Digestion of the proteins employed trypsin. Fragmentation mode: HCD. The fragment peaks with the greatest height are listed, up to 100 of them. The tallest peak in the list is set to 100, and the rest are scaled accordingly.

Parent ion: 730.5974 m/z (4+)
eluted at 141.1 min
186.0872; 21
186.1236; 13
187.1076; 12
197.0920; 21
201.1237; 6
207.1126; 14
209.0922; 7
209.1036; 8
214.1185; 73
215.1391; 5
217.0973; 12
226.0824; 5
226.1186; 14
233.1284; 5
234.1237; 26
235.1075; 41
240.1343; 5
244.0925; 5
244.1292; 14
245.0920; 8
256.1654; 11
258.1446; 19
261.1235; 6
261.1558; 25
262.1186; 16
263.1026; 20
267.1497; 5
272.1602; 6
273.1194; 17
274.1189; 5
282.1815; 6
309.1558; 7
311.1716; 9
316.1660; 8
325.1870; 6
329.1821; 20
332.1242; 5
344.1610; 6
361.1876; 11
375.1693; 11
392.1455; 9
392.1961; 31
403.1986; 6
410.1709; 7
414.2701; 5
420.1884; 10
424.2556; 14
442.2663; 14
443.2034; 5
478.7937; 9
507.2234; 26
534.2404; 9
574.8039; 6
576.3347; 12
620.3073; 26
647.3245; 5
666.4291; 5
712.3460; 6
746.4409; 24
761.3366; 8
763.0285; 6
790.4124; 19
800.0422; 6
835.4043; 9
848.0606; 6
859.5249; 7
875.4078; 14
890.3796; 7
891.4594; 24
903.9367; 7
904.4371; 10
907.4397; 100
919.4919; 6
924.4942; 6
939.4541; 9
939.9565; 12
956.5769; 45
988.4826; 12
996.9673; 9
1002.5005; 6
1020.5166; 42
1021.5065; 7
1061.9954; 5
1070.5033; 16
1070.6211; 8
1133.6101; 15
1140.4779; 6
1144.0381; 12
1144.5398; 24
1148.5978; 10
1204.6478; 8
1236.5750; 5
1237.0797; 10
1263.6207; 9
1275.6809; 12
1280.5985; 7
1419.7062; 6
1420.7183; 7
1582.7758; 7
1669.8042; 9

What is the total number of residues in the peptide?
The peptide has 26 residues.

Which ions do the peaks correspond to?
y2 +NK at 261.16, y3 +M at 392.20, y4 +D at 507.22, y5 +I at 620.31, y7 +GI at 790.41, y8 +T at 891.46, y10 +KE at 1148.60, y10²⁺ at 574.80, y11 +D at 1263.62, y13 +GV at 1419.71, y14 +Y at 1582.78, y15 +S at 1669.80, y15²⁺ at 835.40, y16²⁺ +H at 903.94, y17²⁺ +A at 939.45, y18²⁺ +D at 996.97, y19²⁺ +F at 1070.50, y20²⁺ +F at 1144.04, y20³⁺ at 763.03, y22²⁺ +GQ at 1236.58, b2 +VN at 214.12, b3 +F at 361.19, y2-NH3 at 244.13, y3-NH3 at 375.17, y9-H2O at 1002.50, y19-NH3²⁺ at 1062.00, b2-NH3 at 197.09, b3-NH3 at 344.16, a2 at 186.12, int(TGI) at 272.16, int(SGQ) at 273.12, int(FFD) at 410.17, int(FSGQ) at 420.19, y16²⁺ M+1 at 904.44, y17²⁺ M+1 at 939.96, y20²⁺ M+1 at 1144.54, y22²⁺ M+1 at 1237.08, y13 M+1 at 1420.72

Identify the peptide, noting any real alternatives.
VNFSGQFFDAHSYGVDKETGIIDMNK (prob. 0.99)

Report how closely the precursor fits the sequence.
Error +2.0 ppm vs. calculated m/z 730.5959.

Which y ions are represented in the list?
y2, y3, y4, y5, y7, y8, y10, y11, y13, y14, y15, y16, y17, y18, y19, y20 and y22.

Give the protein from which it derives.
Serine hydroxymethyltransferase (glyA, Q8KC36), residues 131 to 156.

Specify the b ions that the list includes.
b2 and b3.